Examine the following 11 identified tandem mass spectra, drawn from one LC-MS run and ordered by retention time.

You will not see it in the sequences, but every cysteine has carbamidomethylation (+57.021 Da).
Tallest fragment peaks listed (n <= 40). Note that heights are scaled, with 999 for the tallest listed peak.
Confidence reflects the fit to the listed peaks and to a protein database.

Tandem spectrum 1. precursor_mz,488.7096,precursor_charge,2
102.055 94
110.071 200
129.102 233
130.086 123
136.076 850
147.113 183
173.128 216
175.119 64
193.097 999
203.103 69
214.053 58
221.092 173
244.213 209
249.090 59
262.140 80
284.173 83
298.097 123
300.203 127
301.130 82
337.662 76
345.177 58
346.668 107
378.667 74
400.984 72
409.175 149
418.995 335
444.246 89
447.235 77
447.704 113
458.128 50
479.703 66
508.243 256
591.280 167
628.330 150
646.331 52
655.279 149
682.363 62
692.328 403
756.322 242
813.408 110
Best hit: GYTM(+15.99)VM(+15.99)DK, probability 99%
Annotation: 147.113 y1; 262.140 y2; 409.175 y3; 508.243 y4; 655.279 y5; 756.322 y6; 378.667 y6²⁺; 221.092 b2; 129.102 y1-H2O; 130.086 y1-NH3; 345.177 y3-CH4SO; 444.246 y4-CH4SO; 591.280 y5-CH4SO; 692.328 y6-CH4SO; 346.668 y6-CH4SO²⁺; 193.097 a2; 479.703 parent-H2O²⁺; 249.090 int. TM(+15.99); 136.076 immonium Y

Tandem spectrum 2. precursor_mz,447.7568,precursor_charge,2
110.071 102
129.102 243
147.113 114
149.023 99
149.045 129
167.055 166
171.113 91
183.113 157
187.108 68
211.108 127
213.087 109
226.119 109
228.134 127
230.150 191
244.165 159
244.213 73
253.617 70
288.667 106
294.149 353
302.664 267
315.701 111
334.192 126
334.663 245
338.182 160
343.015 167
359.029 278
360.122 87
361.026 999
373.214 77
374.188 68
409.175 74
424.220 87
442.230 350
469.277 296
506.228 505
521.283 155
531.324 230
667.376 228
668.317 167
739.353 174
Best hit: LNPTPQPK, probability 98%
Annotation: 147.113 y1; 244.165 y2; 469.277 y4; 667.376 y6; 334.192 y6²⁺; 228.134 b2; 129.102 y1-H2O; 211.108 b2-NH3
Probable second peptide in the scan: IAHAQM(+15.99)AVPDM(+15.99)K/3 at m/z 448.55, with 294.149 y2; 409.175 y3; 506.228 y4; 521.283 b5; 668.317 b6; 739.353 b7

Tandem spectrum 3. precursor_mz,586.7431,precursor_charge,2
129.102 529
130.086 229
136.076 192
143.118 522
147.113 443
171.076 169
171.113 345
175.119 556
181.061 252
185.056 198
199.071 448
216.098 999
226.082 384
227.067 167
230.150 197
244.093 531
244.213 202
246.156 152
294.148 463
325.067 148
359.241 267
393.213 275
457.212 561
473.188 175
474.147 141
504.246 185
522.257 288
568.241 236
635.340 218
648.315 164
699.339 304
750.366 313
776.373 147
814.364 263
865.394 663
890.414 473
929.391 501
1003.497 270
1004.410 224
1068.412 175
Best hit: NEDDIEYM(+15.99)K, probability 99%
Annotation: 147.113 y1; 294.148 y2; 457.212 y3; 699.339 y5; 814.364 y6; 929.391 y7; 244.093 b2; 474.147 b4; 129.102 y1-H2O; 130.086 y1-NH3; 230.150 y2-CH4SO; 393.213 y3-CH4SO; 522.257 y4-CH4SO; 568.241 y4-H2O; 635.340 y5-CH4SO; 750.366 y6-CH4SO; 865.394 y7-CH4SO; 226.082 b2-H2O; 227.067 b2-NH3; 216.098 a2; 473.188 int. EDDI; 136.076 immonium Y
Probable second peptide in the scan: AVINQNNCIK/2 at m/z 587.31, with 171.113 b2; 648.315 y5; 776.373 y6; 890.414 y7; 1003.497 y8

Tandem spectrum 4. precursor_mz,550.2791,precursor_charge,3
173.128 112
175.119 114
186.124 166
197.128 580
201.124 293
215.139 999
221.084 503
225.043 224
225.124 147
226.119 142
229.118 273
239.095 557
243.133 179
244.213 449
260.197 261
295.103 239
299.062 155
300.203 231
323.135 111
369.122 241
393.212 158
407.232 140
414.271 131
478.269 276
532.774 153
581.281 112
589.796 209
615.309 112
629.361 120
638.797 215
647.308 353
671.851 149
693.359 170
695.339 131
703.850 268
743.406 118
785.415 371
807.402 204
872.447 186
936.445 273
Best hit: ELLDNKENSQAM(+15.99)IK, probability 99%
Annotation: 260.197 y2; 407.232 y3; 478.269 y4; 693.359 y6; 807.402 y7; 936.445 y8; 532.774 y9²⁺; 589.796 y10²⁺; 647.308 y11²⁺; 703.850 y12²⁺; 243.133 b2; 414.271 y4-CH4SO; 629.361 y6-CH4SO; 743.406 y7-CH4SO; 872.447 y8-CH4SO; 581.281 y10-NH3²⁺; 615.309 y11-CH4SO²⁺; 638.797 y11-NH3²⁺; 671.851 y12-CH4SO²⁺; 695.339 y12-NH3²⁺; 225.124 b2-H2O; 215.139 a2; 201.124 int. LD-CO; 229.118 int. LD

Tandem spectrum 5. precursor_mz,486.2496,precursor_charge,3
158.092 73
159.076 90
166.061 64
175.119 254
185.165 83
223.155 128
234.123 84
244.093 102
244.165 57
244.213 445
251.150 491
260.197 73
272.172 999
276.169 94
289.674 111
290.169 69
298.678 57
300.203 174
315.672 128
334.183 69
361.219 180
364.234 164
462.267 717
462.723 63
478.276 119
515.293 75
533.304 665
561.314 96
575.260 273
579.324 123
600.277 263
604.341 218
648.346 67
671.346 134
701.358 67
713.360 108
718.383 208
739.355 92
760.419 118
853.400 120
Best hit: LHINTCNAATSVR, probability 99%
Annotation: 175.119 y1; 361.219 y3; 462.267 y4; 533.304 y5; 604.341 y6; 718.383 y7; 251.150 b2; 364.234 b3; 478.276 b4; 579.324 b5; 290.169 b5²⁺; 739.355 b6; 853.400 b7; 462.723 b8²⁺; 158.092 y1-NH3; 515.293 y5-H2O; 701.358 y7-NH3; 561.314 b5-H2O; 223.155 a2

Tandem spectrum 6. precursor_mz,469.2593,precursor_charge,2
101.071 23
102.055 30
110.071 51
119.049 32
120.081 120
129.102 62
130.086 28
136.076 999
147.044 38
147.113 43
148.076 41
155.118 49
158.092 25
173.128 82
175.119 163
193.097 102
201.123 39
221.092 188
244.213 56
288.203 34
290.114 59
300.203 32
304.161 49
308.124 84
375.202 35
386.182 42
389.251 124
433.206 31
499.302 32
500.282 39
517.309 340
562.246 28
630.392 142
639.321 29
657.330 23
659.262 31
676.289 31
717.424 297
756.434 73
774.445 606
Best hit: YGSIQTIR, probability 99%
Annotation: 175.119 y1; 288.203 y2; 389.251 y3; 517.309 y4; 630.392 y5; 717.424 y6; 774.445 y7; 221.092 b2; 308.124 b3; 158.092 y1-NH3; 499.302 y4-H2O; 500.282 y4-NH3; 756.434 y7-H2O; 290.114 b3-H2O; 193.097 a2; 173.128 int. SI-CO; 201.123 int. SI; 101.071 immonium Q; 136.076 immonium Y
Probable second peptide in the scan: TFHLSAANEEER/3 at m/z 468.56, with 304.161 y2; 386.182 b3; 433.206 y3; 562.246 y4; 676.289 y5

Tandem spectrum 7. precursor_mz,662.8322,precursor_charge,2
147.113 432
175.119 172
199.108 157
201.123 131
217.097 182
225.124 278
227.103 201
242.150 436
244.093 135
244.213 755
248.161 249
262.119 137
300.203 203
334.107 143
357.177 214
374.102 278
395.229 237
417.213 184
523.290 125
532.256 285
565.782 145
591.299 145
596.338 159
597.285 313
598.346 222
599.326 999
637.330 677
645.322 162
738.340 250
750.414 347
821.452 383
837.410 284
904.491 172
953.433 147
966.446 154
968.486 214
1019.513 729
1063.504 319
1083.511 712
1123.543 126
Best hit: IQDM(+15.99)AINQFTK, probability 99%
Annotation: 147.113 y1; 248.161 y2; 395.229 y3; 523.290 y4; 637.330 y5; 750.414 y6; 821.452 y7; 968.486 y8; 1083.511 y9; 242.150 b2; 357.177 b3; 904.491 y8-CH4SO; 1019.513 y9-CH4SO; 597.285 y10-H2O²⁺; 225.124 b2-NH3; 334.107 int. DM(+15.99)A

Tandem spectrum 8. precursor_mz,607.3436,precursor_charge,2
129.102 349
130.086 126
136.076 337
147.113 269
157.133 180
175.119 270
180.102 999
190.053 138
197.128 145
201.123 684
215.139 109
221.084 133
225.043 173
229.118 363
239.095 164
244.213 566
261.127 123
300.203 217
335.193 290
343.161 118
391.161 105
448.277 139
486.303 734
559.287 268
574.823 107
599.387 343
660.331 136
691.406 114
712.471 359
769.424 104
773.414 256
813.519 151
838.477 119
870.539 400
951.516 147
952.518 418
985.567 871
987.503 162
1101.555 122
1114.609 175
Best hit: VEDGTLLPITR, probability 99%
Annotation: 175.119 y1; 486.303 y4; 599.387 y5; 712.471 y6; 813.519 y7; 870.539 y8; 985.567 y9; 1114.609 y10; 229.118 b2; 201.123 a2; 197.128 int. TL-H2O; 215.139 int. TL

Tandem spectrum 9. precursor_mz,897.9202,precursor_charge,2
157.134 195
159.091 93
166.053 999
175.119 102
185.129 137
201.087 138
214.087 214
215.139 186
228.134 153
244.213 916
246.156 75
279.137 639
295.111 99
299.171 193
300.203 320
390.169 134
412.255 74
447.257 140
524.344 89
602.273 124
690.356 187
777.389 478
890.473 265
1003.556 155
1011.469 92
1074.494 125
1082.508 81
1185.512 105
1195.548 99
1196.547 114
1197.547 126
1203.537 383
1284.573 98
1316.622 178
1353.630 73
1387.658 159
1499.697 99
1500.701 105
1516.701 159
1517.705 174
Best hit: KTLTQEEEDELAELM(+15.99), probability 90%
Annotation: 166.053 y1; 279.137 y2; 1074.494 b9; 1203.537 b10; 602.273 b10²⁺; 1316.622 b11; 1387.658 b12; 1516.701 b13; 215.139 y2-CH4SO; 390.169 y3-H2O; 1517.705 b13 M+1

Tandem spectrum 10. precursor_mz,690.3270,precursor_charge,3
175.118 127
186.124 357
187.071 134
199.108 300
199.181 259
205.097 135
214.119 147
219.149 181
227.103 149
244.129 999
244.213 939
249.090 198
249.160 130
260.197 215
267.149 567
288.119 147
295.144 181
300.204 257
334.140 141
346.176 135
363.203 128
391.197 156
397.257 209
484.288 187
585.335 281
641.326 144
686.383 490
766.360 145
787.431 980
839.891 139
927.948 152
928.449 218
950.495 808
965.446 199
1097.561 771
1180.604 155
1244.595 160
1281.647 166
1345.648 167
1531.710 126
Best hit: SGVFFGETM(+15.99)FYTTTSHLK, probability 99%
Annotation: 260.197 y2; 397.257 y3; 484.288 y4; 585.335 y5; 686.383 y6; 787.431 y7; 950.495 y8; 1097.561 y9; 1244.595 y10; 1345.648 y11; 1531.710 y13; 766.360 y13²⁺; 839.891 y14²⁺; 244.129 b3; 391.197 b4; 1180.604 y10-CH4SO; 1281.647 y11-CH4SO; 363.203 a4; 187.071 int. GE; 205.097 int. FG; 249.090 int. TM(+15.99); 267.149 int. FF-CO; 288.119 int. GET; 295.144 int. FF; 334.140 int. FGE

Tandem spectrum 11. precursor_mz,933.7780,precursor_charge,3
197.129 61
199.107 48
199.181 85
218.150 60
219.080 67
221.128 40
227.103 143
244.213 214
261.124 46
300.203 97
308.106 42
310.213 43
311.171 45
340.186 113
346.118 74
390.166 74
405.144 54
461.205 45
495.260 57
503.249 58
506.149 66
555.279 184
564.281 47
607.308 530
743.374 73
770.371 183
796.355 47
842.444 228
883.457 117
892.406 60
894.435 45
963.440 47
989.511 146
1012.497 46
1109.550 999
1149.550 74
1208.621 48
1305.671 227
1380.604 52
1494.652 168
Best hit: SMGEKPIVFCCANPVPEIYPYEAK, probability 99%
Annotation: 218.150 y2; 607.308 y5; 770.371 y6; 883.457 y7; 1012.497 y8; 1109.550 y9; 555.279 y9²⁺; 1208.621 y10; 1305.671 y11; 219.080 b2; 405.144 b4; 743.374 b7; 842.444 b8; 989.511 b9; 495.260 b9²⁺; 1149.550 b10; 1380.604 b12; 1494.652 b13; 796.355 b14²⁺; 197.129 int. PV; 199.107 int. PE-CO; 227.103 int. PE; 261.124 int. YP; 308.106 int. FC; 310.213 int. PIV; 311.171 int. NPV; 340.186 int. PEI; 346.118 int. CAN; 390.166 int. PYE; 461.205 int. PYEA; 503.249 int. PEIY; 506.149 int. CCAN

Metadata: Sample from Entamoeba histolytica HM-1:IMSS. Digestion protease: trypsin. The mass spectrometer was Orbitrap Fusion Lumos.